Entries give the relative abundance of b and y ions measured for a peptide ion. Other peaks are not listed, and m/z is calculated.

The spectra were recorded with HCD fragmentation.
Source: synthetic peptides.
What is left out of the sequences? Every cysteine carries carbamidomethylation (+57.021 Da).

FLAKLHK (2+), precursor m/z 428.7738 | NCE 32
147.11 37 y1
261.16 30 b2
284.17 47 y2
298.70 6 y5(2+)
332.20 3 b3
355.24 22 y6(2+)
397.26 24 y3
460.29 3 b4
525.35 16 y4
573.38 7 b5
596.39 100 y5
709.47 32 y6

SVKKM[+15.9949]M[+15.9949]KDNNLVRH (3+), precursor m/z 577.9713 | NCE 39
156.08 100 y1
187.11 36 b2
312.18 41 y2
376.71 10 y6(2+)
411.25 90 y3
498.27 14 y8(2+)
524.33 62 y4
571.79 8 y9(2+)
604.79 11 b10(2+)
638.37 38 y5
752.42 74 y6
773.40 8 y12(2+)
867.44 70 y7
995.54 22 y8

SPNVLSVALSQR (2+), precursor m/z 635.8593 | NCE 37
175.12 16 y1
185.09 28 b2
299.14 33 b3
303.18 3 y2
390.21 11 y3
398.20 23 b4
503.29 10 y4
511.29 3 b5
574.33 28 y5
673.40 22 y6
760.43 90 y7
873.52 100 y8
972.58 22 y9
1086.63 21 y10

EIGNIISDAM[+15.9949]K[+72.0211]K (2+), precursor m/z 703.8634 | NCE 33
147.11 6 y1
243.13 16 b2
300.16 5 b3
347.23 25 y2
414.20 21 b4
440.73 1 y7(2+)
494.26 13 y3
527.28 13 b5
565.30 27 y4
640.37 3 b6
680.33 16 y5
767.36 100 y6
880.44 100 y7
993.53 21 y8
1107.57 17 y9
1164.59 34 y10

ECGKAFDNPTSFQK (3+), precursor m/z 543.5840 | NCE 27
147.11 12 y1
275.17 9 y2
290.08 6 b2
354.19 100 y6(2+)
404.67 5 b7(2+)
411.21 3 y7(2+)
422.24 11 y3
509.27 49 y4
610.32 44 y5
670.34 30 y12(2+)
693.30 5 b6
707.37 100 y6
750.35 14 y13(2+)
808.33 12 b7
821.42 7 y7
922.37 10 b8
936.44 3 y8
1154.55 5 y10

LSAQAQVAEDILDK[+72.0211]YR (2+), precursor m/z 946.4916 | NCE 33
175.12 23 y1
201.12 12 b2
272.16 4 b3
338.18 7 y2
400.22 11 b4
471.26 9 b5
538.30 28 y3
599.31 4 b6
653.33 13 y4
698.38 3 b7
766.41 14 y5
879.49 20 y6
994.52 22 y7
1123.56 29 y8
1194.60 100 y9
1293.67 46 y10
1421.73 27 y11
1492.76 30 y12

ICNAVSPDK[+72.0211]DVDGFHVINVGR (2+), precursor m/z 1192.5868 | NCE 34
175.12 54 y1
232.14 37 y2
331.21 18 y3
445.25 66 y4
558.34 44 y5
657.40 37 y6
794.46 28 y7
998.55 100 y9
1212.65 32 y11
1527.79 21 y13

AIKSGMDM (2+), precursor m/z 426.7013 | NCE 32
150.06 90 y1
185.13 17 b2
265.09 44 y2
313.22 3 b3
396.13 2 y3
400.26 8 b4
453.15 1 y4
457.28 6 b5
540.18 6 y5
588.32 8 b6
668.27 100 y6
703.34 13 b7
781.36 9 y7

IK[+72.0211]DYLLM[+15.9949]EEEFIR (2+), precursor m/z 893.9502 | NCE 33
175.12 95 y1
288.20 20 y2
314.21 69 b2
429.23 100 b3
435.27 24 y3
564.31 41 y4
592.30 20 b4
693.36 23 y5
705.38 11 b5
818.47 17 b6
822.40 36 y6
969.43 48 y7
1082.52 73 y8
1195.60 48 y9
1358.67 23 y10
1473.69 54 y11

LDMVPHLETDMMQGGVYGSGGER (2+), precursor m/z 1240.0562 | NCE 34
175.12 100 y1
229.12 53 b2
360.16 82 b3
562.26 30 y6
725.32 38 y7
938.43 79 y10
1010.95 88 y19(2+)
1066.49 44 y11
1197.53 38 y12
1328.57 93 y13
1544.65 69 y15
1673.69 67 y16
1786.77 64 y17